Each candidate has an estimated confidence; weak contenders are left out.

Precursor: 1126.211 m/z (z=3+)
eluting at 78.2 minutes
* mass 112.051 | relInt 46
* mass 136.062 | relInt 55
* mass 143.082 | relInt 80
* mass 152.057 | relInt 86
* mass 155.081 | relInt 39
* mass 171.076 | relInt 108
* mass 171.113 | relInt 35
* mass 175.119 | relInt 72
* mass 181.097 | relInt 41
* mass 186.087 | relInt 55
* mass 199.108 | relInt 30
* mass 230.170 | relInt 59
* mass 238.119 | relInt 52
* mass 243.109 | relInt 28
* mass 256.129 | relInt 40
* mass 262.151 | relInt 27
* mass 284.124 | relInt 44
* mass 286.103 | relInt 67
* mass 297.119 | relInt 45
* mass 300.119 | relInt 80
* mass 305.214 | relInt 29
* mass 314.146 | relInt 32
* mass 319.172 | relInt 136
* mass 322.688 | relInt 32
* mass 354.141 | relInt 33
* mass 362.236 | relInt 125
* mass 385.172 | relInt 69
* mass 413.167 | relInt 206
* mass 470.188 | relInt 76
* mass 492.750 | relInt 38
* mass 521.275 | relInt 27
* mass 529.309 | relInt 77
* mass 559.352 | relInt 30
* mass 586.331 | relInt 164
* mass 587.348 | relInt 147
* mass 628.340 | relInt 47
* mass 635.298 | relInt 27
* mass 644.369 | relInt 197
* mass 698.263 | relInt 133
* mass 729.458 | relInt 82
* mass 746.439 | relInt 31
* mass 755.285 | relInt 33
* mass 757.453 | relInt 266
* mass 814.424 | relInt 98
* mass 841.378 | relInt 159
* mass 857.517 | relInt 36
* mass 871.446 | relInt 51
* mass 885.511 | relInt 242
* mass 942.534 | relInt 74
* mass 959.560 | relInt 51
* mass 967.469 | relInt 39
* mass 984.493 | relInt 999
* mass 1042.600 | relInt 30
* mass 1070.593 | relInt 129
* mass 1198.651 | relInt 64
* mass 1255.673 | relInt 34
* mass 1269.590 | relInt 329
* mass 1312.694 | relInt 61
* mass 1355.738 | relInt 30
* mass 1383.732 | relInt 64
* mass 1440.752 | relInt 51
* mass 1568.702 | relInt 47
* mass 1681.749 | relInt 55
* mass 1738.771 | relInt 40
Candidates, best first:
* (tmtpro)-GPQGLQGQQGGAGPTGP(ox)P(ox)GEP(ox)GDP(ox)GPMGPIGSR (moderate, 75%)
* something unlisted (very low, 25%)
Fragment assignments: 175.119 y1, 262.151 y2, 319.172 y3, 529.309 y5, 586.331 y6, 814.424 y8, 871.446 y9, 984.493 y10, 492.750 y10²⁺, 1269.590 y13, 635.298 y13²⁺, 1568.702 y16, 1681.749 y17, 841.378 y17²⁺, 1738.771 y18, 362.236 b1, 587.348 b3, 644.369 b4, 757.453 b5, 885.511 b6, 942.534 b7, 1070.593 b8, 1198.651 b9, 1255.673 b10, 1312.694 b11, 1383.732 b12, 1440.752 b13, 967.469 y10-NH3, 559.352 a3, 729.458 a5, 857.517 a6, 1042.600 a8, 1355.738 a12, 143.082 internal GP(ox)-CO, 155.081 internal GP, 171.076 internal GP(ox), 171.113 internal GL, 181.097 internal PT-H2O, 186.087 internal QG, 199.108 internal PT, 238.119 internal GPT-H2O, 243.109 internal QGG, 256.129 internal GPT, 284.124 internal GP(ox)P(ox), 286.103 internal P(ox)GD, 300.119 internal P(ox)GE, 314.146 internal QGQ, 385.172 internal TGP(ox)P(ox), 413.167 internal P(ox)P(ox)GE, 470.188 internal P(ox)GEP(ox)G, 305.214 whole tag

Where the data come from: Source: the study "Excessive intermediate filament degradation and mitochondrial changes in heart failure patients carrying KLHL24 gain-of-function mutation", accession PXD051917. Derived from Homo sapiens. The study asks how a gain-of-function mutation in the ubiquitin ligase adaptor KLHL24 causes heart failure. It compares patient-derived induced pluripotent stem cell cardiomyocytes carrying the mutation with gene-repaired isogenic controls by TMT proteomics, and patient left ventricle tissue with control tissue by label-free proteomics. The digesting enzyme was trypsin. MS2 spectra: HCD, acquired on Orbitrap Exploris 480.